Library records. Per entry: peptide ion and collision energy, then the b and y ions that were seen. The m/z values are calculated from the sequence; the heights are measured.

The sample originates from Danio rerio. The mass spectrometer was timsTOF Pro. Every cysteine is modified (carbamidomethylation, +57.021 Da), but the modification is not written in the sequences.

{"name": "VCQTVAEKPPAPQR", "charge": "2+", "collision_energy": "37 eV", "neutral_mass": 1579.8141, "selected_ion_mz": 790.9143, "mzs": [400.230,489.213,568.320,588.281,659.318,665.373,788.361,793.468,916.456,993.548,1013.508,1092.616,1193.664], "intensities": [611,426,463,648,185,1000,370,222,370,426,944,796,167], "assignment": ["y3","b4","y5","b5","b6","y6","b7","y7","b8","y9","b9","y10","y11"]}

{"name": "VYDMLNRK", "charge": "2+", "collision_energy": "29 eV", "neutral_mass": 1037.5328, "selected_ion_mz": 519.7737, "mzs": [263.139,303.214,378.166,417.257,530.341,661.381,776.408,939.472], "intensities": [400,526,895,1000,484,863,558,442], "assignment": ["b2","y2","b3","y3","y4","y5","y6","y7"]}

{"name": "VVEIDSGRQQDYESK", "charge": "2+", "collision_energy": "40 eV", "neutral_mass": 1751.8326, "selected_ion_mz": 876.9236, "mzs": [234.145,328.187,363.187,441.271,526.251,556.298,641.278,643.330,700.351,769.336,856.452,897.395,984.511,1053.496,1197.549,1227.596,1312.576,1519.702], "intensities": [815,389,167,796,796,444,778,426,1000,648,389,852,204,222,593,185,204,611], "assignment": ["y2","b3","y3","b4","y4","b5","y5","b6","b7","y6","b8","y7","b9","y8","y10","b11","y11","b13"]}

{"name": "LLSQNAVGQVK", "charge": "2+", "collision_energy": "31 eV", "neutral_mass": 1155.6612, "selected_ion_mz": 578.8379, "mzs": [227.175,246.181,314.207,374.240,431.261,530.330,556.309,601.367,627.346,715.410,726.414,783.436,843.468,930.500,1010.563,1043.584], "intensities": [182,137,164,176,1000,432,33,706,30,360,149,83,107,461,137,220], "assignment": ["b2","y2","b3","y3","y4","y5","b5","y6","b6","y7","b7","b8","y8","y9","b10","y10"]}

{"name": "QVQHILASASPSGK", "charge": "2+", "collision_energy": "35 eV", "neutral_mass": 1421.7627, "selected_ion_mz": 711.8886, "mzs": [228.134,291.166,356.193,388.219,475.251,493.252,546.288,606.336,633.320,704.357,719.420,790.457,817.441,877.489,930.525,948.526,1035.558,1067.584,1195.643,1219.643,1276.664], "intensities": [190,194,199,1000,365,232,208,218,303,531,341,327,844,118,199,118,47,175,242,85,43], "assignment": ["b2","y3","b3","y4","y5","b4","y6","b5","y7","y8","b6","b7","y9","b8","y10","b9","b10","y11","y12","b12","b13"]}

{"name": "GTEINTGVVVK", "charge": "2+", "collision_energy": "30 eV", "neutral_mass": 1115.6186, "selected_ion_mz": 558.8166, "mzs": [246.181,288.119,345.250,401.203,444.318,501.340,515.246,602.387,616.294,673.315,716.430,772.384,829.514,871.452,958.557], "intensities": [183,312,515,94,460,520,173,401,203,54,1000,139,450,158,119], "assignment": ["y2","b3","y3","b4","y4","y5","b5","y6","b6","b7","y7","b8","y8","b9","y9"]}

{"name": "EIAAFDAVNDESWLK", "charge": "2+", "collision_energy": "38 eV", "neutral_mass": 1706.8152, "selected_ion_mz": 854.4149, "mzs": [243.134,314.171,385.208,446.276,532.277,533.308,647.304,662.351,718.341,777.378,817.409,891.421,990.489,1061.526,1176.553,1262.554,1323.622,1394.659,1465.696], "intensities": [707,862,1000,811,896,569,724,190,466,172,741,155,655,190,965,448,172,707,190], "assignment": ["b2","b3","b4","y3","b5","y4","b6","y5","b7","y6","b8","y7","y8","y9","y10","b12","y11","y12","y13"]}

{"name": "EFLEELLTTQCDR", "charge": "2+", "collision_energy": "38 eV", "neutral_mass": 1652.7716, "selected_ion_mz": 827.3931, "mzs": [277.118,390.202,450.177,519.245,578.235,648.288,679.283,761.372,780.331,874.456,893.415,975.503,1006.499,1135.541,1264.584,1377.668], "intensities": [61,196,547,378,480,331,655,432,1000,257,162,182,155,358,385,149], "assignment": ["b2","b3","y3","b4","y4","b5","y5","b6","y6","b7","y7","b8","y8","y9","y10","y11"]}